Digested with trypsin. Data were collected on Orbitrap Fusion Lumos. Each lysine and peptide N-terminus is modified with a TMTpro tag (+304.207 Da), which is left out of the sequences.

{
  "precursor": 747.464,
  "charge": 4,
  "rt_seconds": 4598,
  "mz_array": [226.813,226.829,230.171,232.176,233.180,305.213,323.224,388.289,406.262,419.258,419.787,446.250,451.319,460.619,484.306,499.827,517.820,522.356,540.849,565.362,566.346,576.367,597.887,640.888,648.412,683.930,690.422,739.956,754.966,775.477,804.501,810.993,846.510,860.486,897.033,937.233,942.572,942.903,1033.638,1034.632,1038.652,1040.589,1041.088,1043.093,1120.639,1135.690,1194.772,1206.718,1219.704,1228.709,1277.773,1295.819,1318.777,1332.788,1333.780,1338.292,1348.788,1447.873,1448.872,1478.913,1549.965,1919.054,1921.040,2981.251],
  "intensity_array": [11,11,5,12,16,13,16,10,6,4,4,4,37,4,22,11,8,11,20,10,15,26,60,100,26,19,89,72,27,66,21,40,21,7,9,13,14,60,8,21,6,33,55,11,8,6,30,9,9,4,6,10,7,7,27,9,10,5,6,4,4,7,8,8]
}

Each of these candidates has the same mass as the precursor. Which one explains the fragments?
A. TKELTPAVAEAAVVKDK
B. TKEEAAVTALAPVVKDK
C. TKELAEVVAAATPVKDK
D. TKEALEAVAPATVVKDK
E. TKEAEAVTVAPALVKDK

Option C.

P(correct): 0.99
Assignments: 305.213 whole tag, 406.262 b1, 419.787 b2 2+, 451.319 y1, 484.306 b3 2+, 499.827 y3 2+, 540.849 b4 2+, 566.346 y2, 576.367 b5 2+, 597.887 y5 2+, 640.888 b6 2+, 648.412 y6 2+, 683.930 y7 2+, 690.422 b7 2+, 739.956 b8 2+, 754.966 y9 2+, 775.477 b9 2+, 804.501 y10 2+, 810.993 b10 2+, 846.510 b11 2+, 897.033 b12 2+, 1194.772 y5, 1295.819 y6, 1478.913 b8